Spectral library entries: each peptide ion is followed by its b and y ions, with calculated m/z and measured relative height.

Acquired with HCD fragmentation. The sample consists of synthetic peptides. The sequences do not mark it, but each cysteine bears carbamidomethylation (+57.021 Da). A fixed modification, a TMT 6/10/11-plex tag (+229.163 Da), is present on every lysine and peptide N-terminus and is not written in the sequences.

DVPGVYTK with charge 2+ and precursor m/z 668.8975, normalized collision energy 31
345.197	50	b1
376.276	12	y1
444.266	86	b2
447.268	7	y6(2+)
477.323	11	y2
496.803	4	y7(2+)
541.318	4	b3
598.340	4	b4
640.387	21	y3
697.408	13	b5
739.455	4	y4
796.477	7	y5
860.472	6	b6
893.529	100	y6
961.519	4	b7
992.598	15	y7

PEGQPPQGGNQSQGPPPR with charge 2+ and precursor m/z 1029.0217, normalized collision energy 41
175.119	4	y1
456.266	25	b2
466.277	17	y4
513.287	29	b3
523.299	10	y5
641.346	66	b4
651.357	7	y6
708.853	10	y14(2+)
738.398	14	b5
866.448	7	y8
1037.512	9	y10
1094.534	24	y11
1191.596	6	b10
1222.592	9	y12
1319.654	32	b11
1416.698	100	y14
1601.778	15	y16
1882.925	7	b17

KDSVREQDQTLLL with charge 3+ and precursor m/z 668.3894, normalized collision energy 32
132.102	11	y1
245.186	32	y2
351.731	14	b2(2+)
395.247	1	b3(2+)
522.832	2	b5(2+)
651.383	2	b7(2+)
702.455	6	b2
708.896	40	b8(2+)
772.925	30	b9(2+)
823.449	100	b10(2+)
879.991	89	b11(2+)
936.533	17	b12(2+)

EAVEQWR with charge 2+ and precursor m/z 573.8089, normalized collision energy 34
175.119	79	y1
359.213	39	b1
361.198	12	y2
430.250	36	b2
489.257	46	y3
529.318	69	b3
618.299	14	y4
658.361	95	b4
717.368	15	y5
786.419	100	b5
788.405	53	y6
972.499	18	b6

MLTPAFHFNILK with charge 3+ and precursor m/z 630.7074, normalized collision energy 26
361.211	2	b1
376.276	28	y1
432.281	2	y5(2+)
474.295	2	b2
489.360	68	y2
500.811	38	y6(2+)
514.283	100	b7(2+)
575.342	8	b3
587.818	61	b8(2+)
602.444	27	y3
644.839	69	b9(2+)
658.390	5	y9(2+)
701.381	66	b10(2+)
708.914	2	y10(2+)
716.487	68	y4
743.432	17	b5
757.923	15	b11(2+)
765.456	3	y11(2+)
863.555	49	y5
890.501	49	b6
1000.614	4	y6
1027.560	4	b7

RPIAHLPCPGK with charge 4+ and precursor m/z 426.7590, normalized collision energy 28
265.679	25	y3(2+)
306.534	3	b6(3+)
338.885	7	b7(3+)
345.694	2	y4(2+)
376.276	9	y1
392.229	11	b8(3+)
394.220	4	y5(2+)
402.756	55	b5(2+)
433.297	22	y2
450.762	1	y6(2+)
459.298	100	b6(2+)
507.824	3	b7(2+)
530.350	81	y3
587.839	12	b8(2+)
690.381	4	y4
804.504	3	b5
917.588	1	b6

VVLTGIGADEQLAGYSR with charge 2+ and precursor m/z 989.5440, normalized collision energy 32
175.119	15	y1
262.151	6	y2
329.239	100	b1
425.214	3	y3
428.307	90	b2
482.236	11	y4
541.391	60	b3
553.273	11	y5
642.439	34	b4
666.357	5	y6
699.460	34	b5
794.416	18	y7
812.544	30	b6
869.566	10	b7
923.458	60	y8
940.603	10	b8
1038.485	7	y9
1055.630	24	b9
1109.522	7	y10
1166.544	36	y11
1184.672	8	b10
1279.628	9	y12
1312.731	7	b11
1336.649	31	y13
1425.815	4	b12
1437.697	35	y14
1496.852	3	b13
1550.781	29	y15
1553.874	1	b14
1649.849	28	y16
1803.969	2	b16